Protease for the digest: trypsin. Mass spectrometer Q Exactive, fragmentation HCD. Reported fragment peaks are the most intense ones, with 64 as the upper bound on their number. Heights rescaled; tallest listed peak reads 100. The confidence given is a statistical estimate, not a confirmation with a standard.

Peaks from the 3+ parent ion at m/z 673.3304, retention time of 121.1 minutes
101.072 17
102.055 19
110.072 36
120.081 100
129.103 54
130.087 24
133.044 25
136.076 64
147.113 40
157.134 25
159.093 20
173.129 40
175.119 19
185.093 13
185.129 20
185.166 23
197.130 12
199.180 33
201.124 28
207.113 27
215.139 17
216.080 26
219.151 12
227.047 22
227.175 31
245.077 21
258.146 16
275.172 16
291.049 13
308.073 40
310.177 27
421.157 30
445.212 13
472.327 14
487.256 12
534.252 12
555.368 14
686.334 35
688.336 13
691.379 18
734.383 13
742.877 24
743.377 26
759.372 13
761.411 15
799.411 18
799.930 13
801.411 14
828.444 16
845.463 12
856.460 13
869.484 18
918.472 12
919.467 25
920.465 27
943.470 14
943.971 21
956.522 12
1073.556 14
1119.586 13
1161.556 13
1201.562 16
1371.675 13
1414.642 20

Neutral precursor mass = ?
It is 2016.969 Da, since (m/z − 1.00728) × 3 gives that value.

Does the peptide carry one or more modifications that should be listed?
Yes, report carbamidomethylation on C1 and oxidation on M2.

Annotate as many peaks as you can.
mz,ion
147.11,y1
310.18,y2
691.38,y6
828.44,y7
1201.56,y10
1371.68,y12
686.33,y12^2
742.88,y13^2
799.41,y14^2
308.07,b2
421.16,b3
534.25,b4
129.10,y1-H2O
130.09,y1-NH3
920.47,y16-H2O^2
133.04,a1
101.07,imm. Q
102.06,imm. E
110.07,imm. H
136.08,imm. Y
743.38,y13^2 isotope

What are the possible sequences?
C(cam)M(ox)ILIGIDEEHGPQVYK
Estimated confidence: very high